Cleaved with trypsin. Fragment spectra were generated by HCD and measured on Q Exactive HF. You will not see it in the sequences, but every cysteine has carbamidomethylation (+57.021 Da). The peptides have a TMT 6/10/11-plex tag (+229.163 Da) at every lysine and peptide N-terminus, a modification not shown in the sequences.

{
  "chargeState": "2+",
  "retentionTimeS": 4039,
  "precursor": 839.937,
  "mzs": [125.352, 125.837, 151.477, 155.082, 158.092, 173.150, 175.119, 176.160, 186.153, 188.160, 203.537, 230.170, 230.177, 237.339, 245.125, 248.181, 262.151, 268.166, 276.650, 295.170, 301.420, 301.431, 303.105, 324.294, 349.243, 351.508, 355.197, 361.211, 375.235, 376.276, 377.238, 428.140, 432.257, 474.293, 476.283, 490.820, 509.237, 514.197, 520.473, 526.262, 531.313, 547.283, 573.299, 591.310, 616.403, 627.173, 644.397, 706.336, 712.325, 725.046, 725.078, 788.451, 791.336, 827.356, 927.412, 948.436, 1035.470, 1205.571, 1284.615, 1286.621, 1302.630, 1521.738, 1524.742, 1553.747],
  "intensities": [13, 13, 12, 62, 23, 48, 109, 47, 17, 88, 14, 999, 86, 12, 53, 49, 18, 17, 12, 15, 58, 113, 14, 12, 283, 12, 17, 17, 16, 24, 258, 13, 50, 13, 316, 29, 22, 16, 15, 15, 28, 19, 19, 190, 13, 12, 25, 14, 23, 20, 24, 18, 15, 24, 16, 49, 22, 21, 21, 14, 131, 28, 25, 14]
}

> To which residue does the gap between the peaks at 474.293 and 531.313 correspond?
For a gap of 57.020, the match is glycine (G), with residue mass 57.021.

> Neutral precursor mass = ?
1677.859 Da, i.e. (m/z − 1.00728) × 2.

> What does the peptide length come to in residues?
14 residues in total.

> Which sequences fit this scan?
  FPGLSGNADDTLSR | almost certain

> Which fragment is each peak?
155.082	int PG
158.092	y1-17
175.119	y1
230.170	cleaved tag
245.125	y2-17
262.151	y2
268.166	int PGL
349.243	a1
355.197	int PGLS
375.235	y3
377.238	b1
474.293	b2
476.283	y4
509.237	y10-18(2+)
526.262	int PGLSGN
531.313	b3
573.299	y5-18
591.310	y5
616.403	a4
644.397	b4
706.336	y6
788.451	b6
948.436	y9
1035.470	y10
1205.571	y12
1284.615	y13-18
1286.621	b11-18
1302.630	y13

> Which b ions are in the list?
b1, b2, b3, b4 and b6.

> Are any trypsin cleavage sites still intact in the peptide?
None were missed.

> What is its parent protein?
Prickle-like protein 1 (Prickle1, Q3U5C7), residues 360 to 373.

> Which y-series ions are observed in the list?
y1, y2, y3, y4, y5, y6, y9, y10, y12 and y13.